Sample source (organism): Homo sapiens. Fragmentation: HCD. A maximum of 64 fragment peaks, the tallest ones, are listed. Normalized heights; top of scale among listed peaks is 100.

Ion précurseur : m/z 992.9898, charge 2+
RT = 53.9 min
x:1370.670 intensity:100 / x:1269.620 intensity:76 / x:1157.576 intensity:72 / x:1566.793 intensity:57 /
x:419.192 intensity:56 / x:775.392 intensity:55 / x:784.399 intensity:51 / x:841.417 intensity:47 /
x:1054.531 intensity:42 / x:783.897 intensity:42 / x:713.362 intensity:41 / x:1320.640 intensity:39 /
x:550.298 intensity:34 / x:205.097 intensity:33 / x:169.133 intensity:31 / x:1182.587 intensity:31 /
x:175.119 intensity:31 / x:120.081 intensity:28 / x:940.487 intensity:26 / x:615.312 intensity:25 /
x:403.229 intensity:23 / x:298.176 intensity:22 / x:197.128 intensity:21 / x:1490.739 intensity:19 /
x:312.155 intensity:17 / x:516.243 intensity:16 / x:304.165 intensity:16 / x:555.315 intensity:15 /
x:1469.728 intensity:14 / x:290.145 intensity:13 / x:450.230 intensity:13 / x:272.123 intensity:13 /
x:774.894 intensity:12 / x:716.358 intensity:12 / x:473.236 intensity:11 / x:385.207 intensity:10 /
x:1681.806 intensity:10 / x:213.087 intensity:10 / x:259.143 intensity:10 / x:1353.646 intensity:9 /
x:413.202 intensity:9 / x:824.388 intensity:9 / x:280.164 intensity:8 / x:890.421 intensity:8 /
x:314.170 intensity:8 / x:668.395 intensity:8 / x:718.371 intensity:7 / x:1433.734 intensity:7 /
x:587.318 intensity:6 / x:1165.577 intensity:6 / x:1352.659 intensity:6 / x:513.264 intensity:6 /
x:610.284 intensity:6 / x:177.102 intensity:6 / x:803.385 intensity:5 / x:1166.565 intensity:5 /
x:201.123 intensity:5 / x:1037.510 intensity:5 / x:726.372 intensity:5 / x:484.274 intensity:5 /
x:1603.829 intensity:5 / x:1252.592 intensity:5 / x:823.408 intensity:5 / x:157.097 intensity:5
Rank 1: FGVDPVTSQNVQYFLDR - 0.99
Theoretical neutral mass: 1983.9690 Da
From protein: [Pyruvate dehydrogenase (acetyl-transferring)] kinase isozyme 1, mitochondrial (PDK1, Q15118)
Residues: 167-183
Stretches of unproven order: F1-G2
Assignments:
ion	m/z
F immonium	120.08
internal GV	157.10
internal PV-28	169.13
y1	175.12
a2	177.10
internal PV	197.13
internal VT	201.12
b2	205.10
internal DP	213.09
internal GVD	272.12
internal PVT-18	280.16
y2	290.15
internal PVT	298.18
b3	304.17
internal VDP	312.16
internal PVTS	385.21
y3	403.23
internal DPVT	413.20
b4	419.19
internal PVTSQ	513.26
b5	516.24
y4	550.30
a6	587.32
b6	615.31
y5	713.36
b7	716.36
y12-18^2	726.37
y13-18^2	774.89
y13-17^2	775.39
y13^2	783.90
y13^2+i	784.40
b8	803.39
y6-18	823.41
y6-17	824.39
y6	841.42
y7	940.49
y8-17	1037.51
y8	1054.53
y9	1182.59
y10-17	1252.59
y10	1269.62
y11-18	1352.66
y11-17	1353.65
y11	1370.67
y12	1469.73
y13	1566.79
y14	1681.81